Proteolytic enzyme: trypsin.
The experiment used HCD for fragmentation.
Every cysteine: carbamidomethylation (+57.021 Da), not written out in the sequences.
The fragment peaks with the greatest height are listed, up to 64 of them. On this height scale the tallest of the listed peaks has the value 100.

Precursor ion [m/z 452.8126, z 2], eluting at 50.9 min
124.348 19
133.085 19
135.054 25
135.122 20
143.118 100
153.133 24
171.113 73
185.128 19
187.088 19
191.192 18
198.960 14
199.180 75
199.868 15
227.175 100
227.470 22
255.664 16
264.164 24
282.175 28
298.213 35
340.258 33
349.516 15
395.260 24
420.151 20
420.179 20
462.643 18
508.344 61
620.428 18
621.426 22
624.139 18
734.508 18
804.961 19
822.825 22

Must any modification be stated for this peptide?
Yes, it has a heavy SILAC label on K8.

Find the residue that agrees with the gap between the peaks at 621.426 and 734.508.
Subtraction gives 113.082, which matches the residue mass of leucine or isoleucine (L/I) (113.084).

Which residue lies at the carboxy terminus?
Lysine (K).

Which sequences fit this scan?
VALLLLEK(+6) (firm, 99%)

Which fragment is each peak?
135.122 [y1-H2O], 143.118 [a2], 153.133 [y1], 171.113 [b2], 264.164 [y2-H2O], 282.175 [y2], 298.213 [internal-ALL], 340.258 [internal-LLL], 395.260 [y3], 508.344 [y4], 621.426 [y5], 734.508 [y6]